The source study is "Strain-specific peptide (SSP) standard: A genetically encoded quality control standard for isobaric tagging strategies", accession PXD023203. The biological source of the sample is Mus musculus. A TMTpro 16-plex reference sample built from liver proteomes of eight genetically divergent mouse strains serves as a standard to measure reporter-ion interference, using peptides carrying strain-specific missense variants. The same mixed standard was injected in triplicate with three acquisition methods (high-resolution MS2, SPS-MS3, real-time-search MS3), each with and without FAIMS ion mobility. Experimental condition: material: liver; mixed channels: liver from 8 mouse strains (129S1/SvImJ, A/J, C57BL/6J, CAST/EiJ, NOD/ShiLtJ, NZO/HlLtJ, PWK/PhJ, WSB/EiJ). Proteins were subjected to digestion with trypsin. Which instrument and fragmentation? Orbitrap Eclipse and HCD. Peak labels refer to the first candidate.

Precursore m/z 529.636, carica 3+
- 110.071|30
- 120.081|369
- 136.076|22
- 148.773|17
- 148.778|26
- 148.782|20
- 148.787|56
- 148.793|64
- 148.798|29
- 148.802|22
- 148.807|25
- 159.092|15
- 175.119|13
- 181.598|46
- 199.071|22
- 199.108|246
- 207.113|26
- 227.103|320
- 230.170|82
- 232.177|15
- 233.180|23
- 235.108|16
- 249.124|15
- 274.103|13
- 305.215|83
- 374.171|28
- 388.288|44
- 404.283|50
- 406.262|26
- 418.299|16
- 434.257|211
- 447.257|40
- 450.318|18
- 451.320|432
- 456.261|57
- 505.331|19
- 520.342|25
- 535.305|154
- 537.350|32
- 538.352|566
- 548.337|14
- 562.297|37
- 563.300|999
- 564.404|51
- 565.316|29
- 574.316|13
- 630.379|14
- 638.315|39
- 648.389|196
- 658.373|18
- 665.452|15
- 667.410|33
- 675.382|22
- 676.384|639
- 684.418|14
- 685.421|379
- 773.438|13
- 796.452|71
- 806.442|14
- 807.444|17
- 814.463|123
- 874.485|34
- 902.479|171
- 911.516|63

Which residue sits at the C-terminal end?
The residue is lysine (K).

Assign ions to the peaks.
120.081 imm F, 199.108 int. PE-28, 207.113 int. FS-28, 227.103 int. PE, 235.108 int. FS, 305.215 cleaved tag, 374.171 int. PEF, 406.262 a1, 434.257 b1, 447.257 y5-18^2, 451.320 y1, 456.261 y5^2, 520.342 y2-18, 535.305 a2, 538.352 y2, 563.300 b2, 648.389 a3, 658.373 b3-18, 667.410 y3-18, 676.384 b3, 685.421 y3, 773.438 b4, 796.452 y4-18, 814.463 y4, 874.485 a5, 902.479 b5, 911.516 y5

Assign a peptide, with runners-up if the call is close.
[TMTpro]-EEIPEFSK[TMTpro] (0.99)

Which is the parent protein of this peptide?
NADPH--cytochrome P450 reductase (Por, P37040), residues 49 to 56.

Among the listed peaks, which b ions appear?
b1, b2, b3, b4 and b5.

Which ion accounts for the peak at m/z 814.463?
m/z 814.463, ion y4, the last 4 residues (EFSK), charge 1+.